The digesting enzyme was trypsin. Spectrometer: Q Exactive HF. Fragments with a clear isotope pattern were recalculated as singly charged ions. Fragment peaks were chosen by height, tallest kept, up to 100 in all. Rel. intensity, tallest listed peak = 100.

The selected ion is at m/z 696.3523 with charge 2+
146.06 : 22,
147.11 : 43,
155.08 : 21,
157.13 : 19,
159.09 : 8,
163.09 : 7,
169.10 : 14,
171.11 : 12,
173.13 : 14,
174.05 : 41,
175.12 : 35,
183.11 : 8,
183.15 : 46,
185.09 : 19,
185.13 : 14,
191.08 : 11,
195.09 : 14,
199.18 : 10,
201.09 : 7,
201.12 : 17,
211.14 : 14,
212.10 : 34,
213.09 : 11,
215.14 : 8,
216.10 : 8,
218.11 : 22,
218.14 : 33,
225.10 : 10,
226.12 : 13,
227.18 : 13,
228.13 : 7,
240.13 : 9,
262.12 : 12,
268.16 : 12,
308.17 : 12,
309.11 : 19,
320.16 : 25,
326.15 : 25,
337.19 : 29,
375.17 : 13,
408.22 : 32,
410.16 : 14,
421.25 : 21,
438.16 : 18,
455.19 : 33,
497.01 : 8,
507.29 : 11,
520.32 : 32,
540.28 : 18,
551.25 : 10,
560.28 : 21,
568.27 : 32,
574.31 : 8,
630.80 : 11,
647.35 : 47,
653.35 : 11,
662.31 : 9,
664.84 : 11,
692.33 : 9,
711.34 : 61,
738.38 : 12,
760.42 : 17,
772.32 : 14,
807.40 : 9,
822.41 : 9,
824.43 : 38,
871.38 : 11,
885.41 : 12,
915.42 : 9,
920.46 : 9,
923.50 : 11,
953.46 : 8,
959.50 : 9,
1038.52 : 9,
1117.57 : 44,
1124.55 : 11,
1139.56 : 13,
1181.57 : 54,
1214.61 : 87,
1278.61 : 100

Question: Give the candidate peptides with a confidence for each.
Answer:
1) LPGGNEIGM[+15.9949]VAW[+3.9949]K (0.90)

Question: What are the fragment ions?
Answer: 147.11 = y1 | 337.19 = y2 | 408.22 = y3 | 507.29 = y4 | 711.34 = y6 | 824.43 = y7 | 1181.57 = y11 | 1278.61 = y12 | 211.14 = b2 | 268.16 = b3 | 568.27 = b6 | 738.38 = b8 | 885.41 = b9 | 320.16 = y2-NH3 | 647.35 = y6-CH4SO | 807.40 = y7-NH3 | 1117.57 = y11-CH4SO | 1214.61 = y12-CH4SO | 630.80 = y12-H2O 2+ | 551.25 = b6-NH3 | 183.15 = a2 | 540.28 = a6 | 212.10 = internal PGG | 326.15 = internal PGGN | 375.17 = internal GM[+15.9949]VA | 455.19 = internal PGGNE | 159.09 = immonium W

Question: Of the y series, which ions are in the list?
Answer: y1, y2, y3, y4, y6, y7, y11 and y12.